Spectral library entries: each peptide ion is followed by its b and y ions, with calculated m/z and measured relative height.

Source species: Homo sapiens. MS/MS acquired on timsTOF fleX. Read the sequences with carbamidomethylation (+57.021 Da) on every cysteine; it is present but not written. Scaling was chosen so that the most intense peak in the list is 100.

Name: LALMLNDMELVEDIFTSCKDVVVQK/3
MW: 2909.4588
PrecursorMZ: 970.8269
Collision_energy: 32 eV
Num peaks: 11
429.253 100 b4+
542.337 95 b5+
656.380 27 b6+
940.495 58 y16++
1031.490 61 b9+
1128.050 53 y19++
1144.574 47 b10+
1185.072 67 y20++
1241.614 64 y21++
1243.642 11 b11+
1307.134 54 y22++

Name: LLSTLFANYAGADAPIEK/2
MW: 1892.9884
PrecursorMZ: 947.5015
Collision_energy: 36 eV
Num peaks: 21
314.207 28 b3+
415.255 41 b4+
486.292 42 y4+
528.339 100 b5+
557.329 13 y5+
672.356 61 y6+
675.408 23 b6+
743.393 19 y7+
746.445 31 b7+
800.415 32 y8+
860.488 30 b8+
871.452 32 y9+
1023.551 36 b9+
1034.515 38 y10+
1094.588 29 b10+
1148.558 40 y11+
1151.609 24 b11+
1219.595 48 y12+
1337.674 21 b13+
1366.664 20 y13+
1618.848 11 b16+

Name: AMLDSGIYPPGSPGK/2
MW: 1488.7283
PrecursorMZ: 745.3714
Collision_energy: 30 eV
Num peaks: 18
301.187 46 y3+
431.196 14 b4+
445.241 18 y5+
518.228 34 b5+
542.293 32 y6+
575.249 30 b6+
639.346 100 y7+
688.333 35 b7+
802.409 51 y8+
851.397 24 b8+
915.493 18 y9+
948.450 35 b9+
972.515 17 y10+
1059.547 19 y11+
1102.524 8 b11+
1174.574 21 y12+
1189.556 17 b12+
1287.658 26 y13+

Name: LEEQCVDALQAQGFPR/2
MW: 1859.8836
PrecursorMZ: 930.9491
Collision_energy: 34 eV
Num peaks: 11
272.172 98 y2+
476.262 47 y4+
500.235 84 b4+
604.320 83 y5+
660.266 89 b5+
675.357 100 y6+
759.334 77 b6+
803.416 72 y7+
874.361 90 b7+
1058.482 95 b9+
1102.564 60 y10+

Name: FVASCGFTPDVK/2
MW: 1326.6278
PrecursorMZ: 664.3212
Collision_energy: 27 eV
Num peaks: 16
247.144 79 b2+
318.181 45 b3+
405.213 92 b4+
458.261 60 y4+
559.309 23 y5+
565.244 57 b5+
622.265 50 b6+
706.377 38 y6+
763.398 50 y7+
769.334 58 b7+
870.381 86 b8+
923.429 30 y8+
1010.461 43 y9+
1081.498 100 y10+
1082.461 59 b10+
1181.530 40 b11+

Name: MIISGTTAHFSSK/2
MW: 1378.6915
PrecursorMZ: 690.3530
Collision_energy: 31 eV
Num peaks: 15
234.145 57 y2+
245.132 40 b2+
321.177 33 y3+
358.216 44 b3+
445.248 65 b4+
468.245 100 y4+
605.304 62 y5+
777.389 49 y7+
878.437 51 y8+
912.461 34 b9+
935.458 65 y9+
1022.490 58 y10+
1059.529 47 b10+
1135.574 47 y11+
1146.561 28 b11+

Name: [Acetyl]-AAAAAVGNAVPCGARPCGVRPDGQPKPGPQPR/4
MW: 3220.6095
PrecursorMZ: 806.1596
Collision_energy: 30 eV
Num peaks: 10
256.129 68 b3+
327.166 100 b4+
398.203 56 b5+
497.272 55 b6+
497.283 25 y4+
554.293 73 b7+
651.357 98 y6+
668.336 63 b8+
739.373 36 b9+
876.505 26 y8+

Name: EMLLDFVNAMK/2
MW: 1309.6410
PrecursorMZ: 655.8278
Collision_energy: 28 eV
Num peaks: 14
261.090 31 b2+
278.153 62 y2+
349.190 43 y3+
374.174 56 b3+
463.233 59 y4+
487.258 56 b4+
562.302 60 y5+
602.285 63 b5+
709.370 34 y6+
749.354 8 b6+
824.397 100 y7+
937.481 77 y8+
1033.502 8 b9+
1050.565 38 y9+